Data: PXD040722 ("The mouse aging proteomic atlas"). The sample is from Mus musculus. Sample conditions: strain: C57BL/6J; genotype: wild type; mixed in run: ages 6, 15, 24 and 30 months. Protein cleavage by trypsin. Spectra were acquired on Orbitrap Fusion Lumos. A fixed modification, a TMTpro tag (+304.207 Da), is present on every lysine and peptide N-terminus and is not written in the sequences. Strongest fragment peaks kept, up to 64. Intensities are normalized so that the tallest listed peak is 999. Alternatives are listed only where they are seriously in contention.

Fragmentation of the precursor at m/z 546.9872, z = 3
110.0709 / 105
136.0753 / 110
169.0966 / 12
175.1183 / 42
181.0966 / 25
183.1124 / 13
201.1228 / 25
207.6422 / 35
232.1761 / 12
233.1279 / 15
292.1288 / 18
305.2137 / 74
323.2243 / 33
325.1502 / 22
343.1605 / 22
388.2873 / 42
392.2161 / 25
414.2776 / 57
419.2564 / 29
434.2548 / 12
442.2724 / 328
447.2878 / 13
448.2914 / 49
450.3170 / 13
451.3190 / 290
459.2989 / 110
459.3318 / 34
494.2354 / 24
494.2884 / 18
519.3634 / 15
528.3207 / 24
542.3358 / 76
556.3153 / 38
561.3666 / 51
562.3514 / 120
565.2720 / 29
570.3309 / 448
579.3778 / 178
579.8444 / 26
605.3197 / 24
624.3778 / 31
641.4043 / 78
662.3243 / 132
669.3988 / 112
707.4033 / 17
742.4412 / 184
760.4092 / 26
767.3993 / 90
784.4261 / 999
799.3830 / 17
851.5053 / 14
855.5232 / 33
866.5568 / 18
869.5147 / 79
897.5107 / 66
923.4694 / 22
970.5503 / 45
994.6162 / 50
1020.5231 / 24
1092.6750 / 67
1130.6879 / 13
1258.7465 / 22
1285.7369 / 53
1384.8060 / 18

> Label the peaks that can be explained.
451.32,y1 +K
579.38,y2 +Q
742.44,y3 +Y
855.52,y4 +I
970.55,y5 +D
442.27,b1 +H
570.33,b2 +Q
669.40,b3 +V
784.43,b4 +D
897.51,b5 +I
561.37,y2-H2O
562.35,y2-NH3
767.40,b4-NH3
414.28,a1
542.34,a2
641.40,a3
869.51,a5
292.13,int YQ
343.16,int QVD
110.07,imm H
136.08,imm Y
305.21,whole tag

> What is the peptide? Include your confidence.
#1 HQVDIYQK (99%)

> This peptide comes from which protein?
Transketolase (Tkt, P40142), residues 197 to 204 (other genes whose proteins hold it: 1).

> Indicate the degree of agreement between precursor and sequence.
With a calculated m/z of 546.9868, the error comes to +0.7 ppm.

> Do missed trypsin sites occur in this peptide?
Missed sites: 0.